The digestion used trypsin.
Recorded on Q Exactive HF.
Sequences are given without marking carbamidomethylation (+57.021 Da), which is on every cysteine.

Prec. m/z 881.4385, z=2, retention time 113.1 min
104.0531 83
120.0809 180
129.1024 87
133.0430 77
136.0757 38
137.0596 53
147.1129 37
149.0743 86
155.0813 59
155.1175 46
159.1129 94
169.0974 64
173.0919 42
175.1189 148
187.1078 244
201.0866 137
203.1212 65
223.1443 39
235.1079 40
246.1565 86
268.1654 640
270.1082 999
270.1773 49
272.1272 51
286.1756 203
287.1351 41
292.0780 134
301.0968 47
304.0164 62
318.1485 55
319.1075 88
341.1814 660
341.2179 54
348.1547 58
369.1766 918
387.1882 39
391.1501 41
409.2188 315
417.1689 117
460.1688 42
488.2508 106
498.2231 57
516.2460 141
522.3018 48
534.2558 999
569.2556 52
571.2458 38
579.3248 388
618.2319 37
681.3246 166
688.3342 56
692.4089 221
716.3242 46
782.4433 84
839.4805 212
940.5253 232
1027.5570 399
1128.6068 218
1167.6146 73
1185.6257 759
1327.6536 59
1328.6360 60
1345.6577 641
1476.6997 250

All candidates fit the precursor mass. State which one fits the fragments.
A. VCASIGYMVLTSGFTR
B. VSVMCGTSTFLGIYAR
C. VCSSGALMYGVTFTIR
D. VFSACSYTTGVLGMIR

B, namely VSVMCGTSTFLGIYAR. Matching the b and y ions to the spectrum gives 1 for A, 15 for B, 1 for C and 1 for D.

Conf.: secure
Matched peaks:
m/z 104.0531: imm M
m/z 120.0809: imm F
m/z 133.0430: imm C(cam)
m/z 136.0757: imm Y
m/z 159.1129: a2
m/z 169.0974: b2-H2O
m/z 175.1189: y1
m/z 187.1078: b2
m/z 235.1079: internal YA
m/z 246.1565: y2
m/z 268.1654: b3-H2O
m/z 286.1756: b3
m/z 292.0780: internal MC
m/z 301.0968: internal CGT-H2O
m/z 318.1485: internal SVM
m/z 319.1075: internal CGT
m/z 409.2188: y3
m/z 522.3018: y4
m/z 579.3248: y5
m/z 692.4089: y6
m/z 839.4805: y7
m/z 940.5253: y8
m/z 1027.5570: y9
m/z 1128.6068: y10
m/z 1167.6146: y11-H2O
m/z 1185.6257: y11
m/z 1327.6536: y12-H2O
m/z 1328.6360: y12-NH3
m/z 1345.6577: y12
m/z 1476.6997: y13